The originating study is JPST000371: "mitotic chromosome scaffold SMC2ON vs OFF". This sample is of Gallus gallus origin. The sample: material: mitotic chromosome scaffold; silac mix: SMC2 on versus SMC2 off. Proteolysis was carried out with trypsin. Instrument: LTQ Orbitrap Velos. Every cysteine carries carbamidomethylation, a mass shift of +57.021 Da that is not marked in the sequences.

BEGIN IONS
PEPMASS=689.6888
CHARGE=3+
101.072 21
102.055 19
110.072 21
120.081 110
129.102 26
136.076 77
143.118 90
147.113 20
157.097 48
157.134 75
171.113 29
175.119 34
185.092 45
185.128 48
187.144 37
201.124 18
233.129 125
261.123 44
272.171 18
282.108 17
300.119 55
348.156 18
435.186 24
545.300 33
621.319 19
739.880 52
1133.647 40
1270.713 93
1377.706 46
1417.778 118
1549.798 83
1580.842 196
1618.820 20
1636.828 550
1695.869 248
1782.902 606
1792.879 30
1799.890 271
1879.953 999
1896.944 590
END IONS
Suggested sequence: GIPYSATEDAVRDFLSGIR
Assignment confidence: high
Runners-up: n/a
Theoretical neutral mass: 2066.0433 Da; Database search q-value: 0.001
Fragment matches:
| m/z | ion |
|---|---|
| 175.119 | y1 |
| 1133.647 | y10 |
| 1377.706 | y12 |
| 739.880 | y13^2 |
| 1549.798 | y14 |
| 1636.828 | y15 |
| 1799.890 | y16 |
| 1896.944 | y17 |
| 171.113 | b2 |
| 1618.820 | y15-18 |
| 143.118 | a2 |
| 201.124 | LS internal |
| 233.129 | PY-28 internal |
| 261.123 | PY internal |
| 348.156 | PYS internal |
| 102.055 | imm. E |
| 120.081 | imm. F |
| 136.076 | imm. Y |